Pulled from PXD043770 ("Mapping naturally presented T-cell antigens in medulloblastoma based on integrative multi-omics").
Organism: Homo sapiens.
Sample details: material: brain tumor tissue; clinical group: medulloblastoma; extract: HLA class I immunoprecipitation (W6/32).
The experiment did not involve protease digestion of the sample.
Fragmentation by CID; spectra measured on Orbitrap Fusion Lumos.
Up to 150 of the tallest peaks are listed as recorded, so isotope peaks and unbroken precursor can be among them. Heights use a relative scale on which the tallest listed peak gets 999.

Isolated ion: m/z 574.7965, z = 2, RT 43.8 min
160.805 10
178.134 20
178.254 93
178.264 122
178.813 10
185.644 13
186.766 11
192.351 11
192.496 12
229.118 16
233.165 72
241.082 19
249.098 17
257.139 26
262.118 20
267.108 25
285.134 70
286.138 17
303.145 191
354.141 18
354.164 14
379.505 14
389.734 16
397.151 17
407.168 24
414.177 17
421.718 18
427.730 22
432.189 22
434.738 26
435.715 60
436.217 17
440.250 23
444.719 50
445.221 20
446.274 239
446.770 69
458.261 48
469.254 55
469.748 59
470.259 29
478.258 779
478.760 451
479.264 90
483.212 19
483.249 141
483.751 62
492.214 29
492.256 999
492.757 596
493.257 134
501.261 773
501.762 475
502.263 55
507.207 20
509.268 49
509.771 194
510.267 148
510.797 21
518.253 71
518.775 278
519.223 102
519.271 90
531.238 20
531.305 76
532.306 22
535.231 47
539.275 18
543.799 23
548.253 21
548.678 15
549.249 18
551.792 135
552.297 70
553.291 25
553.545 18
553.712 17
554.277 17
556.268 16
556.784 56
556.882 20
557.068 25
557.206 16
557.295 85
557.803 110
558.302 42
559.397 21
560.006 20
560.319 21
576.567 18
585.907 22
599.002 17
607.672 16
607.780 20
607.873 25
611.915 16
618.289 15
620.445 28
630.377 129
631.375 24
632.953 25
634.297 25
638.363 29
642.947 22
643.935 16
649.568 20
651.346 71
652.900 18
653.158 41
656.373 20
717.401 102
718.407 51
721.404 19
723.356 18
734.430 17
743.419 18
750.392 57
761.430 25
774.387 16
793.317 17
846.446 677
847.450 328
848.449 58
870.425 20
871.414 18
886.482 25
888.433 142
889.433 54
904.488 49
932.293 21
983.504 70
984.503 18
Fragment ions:
303.145 y(2) +HF
432.189 y(3) +E
519.223 y(4) +S
618.289 y(5) +V
774.387 y(6) +R
888.433 y(7) +N
444.719 y(7)^2
518.253 y(8)^2 +F
531.305 b(4)
630.377 b(5) +V
717.401 b(6) +S
846.446 b(7) +E
983.504 b(8) +H
492.256 b(8)^2
285.134 y(2)-18
414.177 y(3)-18
870.425 y(7)-18
871.414 y(7)-17
435.715 y(7)-18^2
483.249 b(8)-18^2
233.165 a(2)
354.141 internal-SEH
286.138 y(2)-18 M+1
436.217 y(7)-18^2 M+1
445.221 y(7)^2 M+1
483.751 b(8)-18^2 M+1
492.757 b(8)^2 M+1
493.257 b(8)^2 M+2
532.306 b(4) M+1
631.375 b(5) M+1
718.407 b(6) M+1
847.450 b(7) M+1
848.449 b(7) M+2
889.433 y(7) M+1
984.503 b(8) M+1
Suggested sequence: IFNRVSEHF, 0.99
Modifications: none; Calculated monoisotopic mass: 1147.5774 Da; Mass error: +0.9 ppm; Intensity explained: 42%; Bond coverage: 8 of 8; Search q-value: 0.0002; Residues whose order the peaks leave open: none